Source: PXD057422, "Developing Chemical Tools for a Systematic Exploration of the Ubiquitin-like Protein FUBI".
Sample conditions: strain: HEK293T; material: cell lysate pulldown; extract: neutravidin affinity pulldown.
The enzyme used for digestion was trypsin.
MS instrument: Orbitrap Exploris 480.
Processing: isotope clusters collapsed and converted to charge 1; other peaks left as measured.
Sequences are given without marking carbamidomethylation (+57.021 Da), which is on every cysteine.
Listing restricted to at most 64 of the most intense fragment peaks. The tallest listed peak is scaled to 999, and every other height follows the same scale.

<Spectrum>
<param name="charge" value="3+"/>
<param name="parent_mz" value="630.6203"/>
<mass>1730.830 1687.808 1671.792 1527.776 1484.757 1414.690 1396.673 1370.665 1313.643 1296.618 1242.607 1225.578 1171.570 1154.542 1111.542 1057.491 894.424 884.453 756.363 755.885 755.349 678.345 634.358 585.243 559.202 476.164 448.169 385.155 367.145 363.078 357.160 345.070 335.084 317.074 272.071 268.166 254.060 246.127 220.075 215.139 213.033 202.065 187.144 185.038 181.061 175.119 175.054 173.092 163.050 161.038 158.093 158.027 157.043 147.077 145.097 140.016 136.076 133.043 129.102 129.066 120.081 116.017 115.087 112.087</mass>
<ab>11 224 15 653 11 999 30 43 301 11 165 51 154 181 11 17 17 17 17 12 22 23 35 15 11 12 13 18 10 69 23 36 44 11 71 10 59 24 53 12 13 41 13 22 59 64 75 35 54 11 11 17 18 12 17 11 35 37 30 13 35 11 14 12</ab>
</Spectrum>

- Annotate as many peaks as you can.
  112.087 immonium R-NH3 | 133.043 immonium C(cam) | 136.076 immonium Y | 145.097 internal-TA-CO | 158.093 y1-NH3 | 173.092 internal-TA | 175.054 a1 | 175.119 y1 | 187.144 internal-IT-CO | 215.139 internal-IT | 335.084 a2 | 345.070 b2-H2O | 363.078 b2 | 448.169 a3 | 476.164 b3 | 559.202 b4-H2O | 585.243 y4 | 755.349 y6 | 755.885 y13-NH3^2 | 894.424 y7-NH3 | 1057.491 y8-NH3 | 1154.542 y9-NH3 | 1171.570 y9 | 1225.578 y10-NH3 | 1242.607 y10 | 1296.618 y11-NH3 | 1313.643 y11 | 1396.673 y12-H2O | 1414.690 y12 | 1527.776 y13 | 1687.808 y14

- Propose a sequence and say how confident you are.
  [Acetyl]-CCITAAPYRGISCYR
Confidence: 0.90
Also possible: none in contention

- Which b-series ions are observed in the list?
  b2 and b3.

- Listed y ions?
  y1, y4, y6, y9, y10, y11, y12, y13 and y14.